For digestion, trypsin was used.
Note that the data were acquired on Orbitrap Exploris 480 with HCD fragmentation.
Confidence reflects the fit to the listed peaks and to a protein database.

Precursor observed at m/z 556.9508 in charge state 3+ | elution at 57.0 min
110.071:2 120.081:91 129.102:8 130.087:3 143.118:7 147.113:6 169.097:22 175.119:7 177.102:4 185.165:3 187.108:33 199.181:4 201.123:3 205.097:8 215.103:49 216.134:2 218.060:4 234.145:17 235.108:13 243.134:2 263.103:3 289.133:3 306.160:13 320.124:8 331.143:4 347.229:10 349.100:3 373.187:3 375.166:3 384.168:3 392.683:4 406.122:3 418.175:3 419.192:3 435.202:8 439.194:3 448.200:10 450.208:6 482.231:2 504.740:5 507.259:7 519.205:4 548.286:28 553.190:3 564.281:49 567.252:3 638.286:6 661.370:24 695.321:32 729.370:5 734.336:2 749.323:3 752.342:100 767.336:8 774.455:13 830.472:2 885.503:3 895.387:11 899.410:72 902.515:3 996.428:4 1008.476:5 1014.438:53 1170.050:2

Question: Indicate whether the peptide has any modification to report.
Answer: Modifications to report: none.

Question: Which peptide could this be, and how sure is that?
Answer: KHGEDAEQLILEMR
Estimated confidence: 99%

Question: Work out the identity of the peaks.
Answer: y4 = 548.286 | y5 = 661.370 | y6 = 774.455 | y2 = 306.160 | b8 = 895.387 | b8²⁺ = 448.200 | b7 = 767.336 | y3 = 435.202 | y1 = 175.119 | b6 = 638.286 | b9 = 1008.476 | b9²⁺ = 504.740 | y3-NH3 = 418.175 | b7-H2O²⁺ = 375.166 | b8-H2O²⁺ = 439.194 | b7-H2O = 749.323 | y7 = 902.515 | y2-NH3 = 289.133 | b7²⁺ = 384.168 | b5 = 567.252 | imm H = 110.071
Probable co-eluting peptide: VDFGMGC(cam)LSK [z=2] - y1 = 147.113 | b2 = 215.103 | y2 = 234.145 | y3 = 347.229 | b4 = 419.192 | y4 = 507.259 | y5 = 564.281 | y6 = 695.321 | y7 = 752.342 | y8 = 899.410 | y9 = 1014.438